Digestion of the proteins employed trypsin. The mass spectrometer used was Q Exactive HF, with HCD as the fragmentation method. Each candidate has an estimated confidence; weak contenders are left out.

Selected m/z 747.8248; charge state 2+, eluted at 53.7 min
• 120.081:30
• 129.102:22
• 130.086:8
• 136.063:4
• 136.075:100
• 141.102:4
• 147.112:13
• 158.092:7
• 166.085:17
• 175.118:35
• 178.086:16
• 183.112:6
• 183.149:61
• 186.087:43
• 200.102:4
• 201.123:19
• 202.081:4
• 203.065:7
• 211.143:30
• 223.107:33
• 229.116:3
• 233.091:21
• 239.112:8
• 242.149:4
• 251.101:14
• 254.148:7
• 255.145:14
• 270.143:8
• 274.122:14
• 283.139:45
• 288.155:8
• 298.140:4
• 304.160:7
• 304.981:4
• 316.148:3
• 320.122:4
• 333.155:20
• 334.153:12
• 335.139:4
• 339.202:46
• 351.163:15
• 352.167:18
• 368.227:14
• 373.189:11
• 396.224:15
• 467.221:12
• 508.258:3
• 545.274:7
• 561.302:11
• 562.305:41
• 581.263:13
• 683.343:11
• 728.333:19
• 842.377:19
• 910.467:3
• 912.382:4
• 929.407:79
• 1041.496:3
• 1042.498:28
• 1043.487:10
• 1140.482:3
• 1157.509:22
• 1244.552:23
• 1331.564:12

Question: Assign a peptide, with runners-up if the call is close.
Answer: YSSN(+0.98)LSNFNYER, 98%

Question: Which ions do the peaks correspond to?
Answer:
F immonium 120.081
Y immonium 136.075
y1-NH3 158.092
y1 175.118
LS-H2O internal 183.112
LS internal 201.123
SN internal 202.081
SN(+0.98) internal 203.065
a2 223.107
N(+0.98)L internal 229.116
b2-H2O 233.091
b2 251.101
SN(+0.98)L-H2O internal 298.140
y2 304.160
SN(+0.98)L internal 316.148
b3-H2O 320.122
y3 467.221
y4 581.263
y5 728.333
y6 842.377
y7-NH3 912.382
y7 929.407
y8 1042.498
y9-NH3 1140.482
y9 1157.509
y10 1244.552
y11 1331.564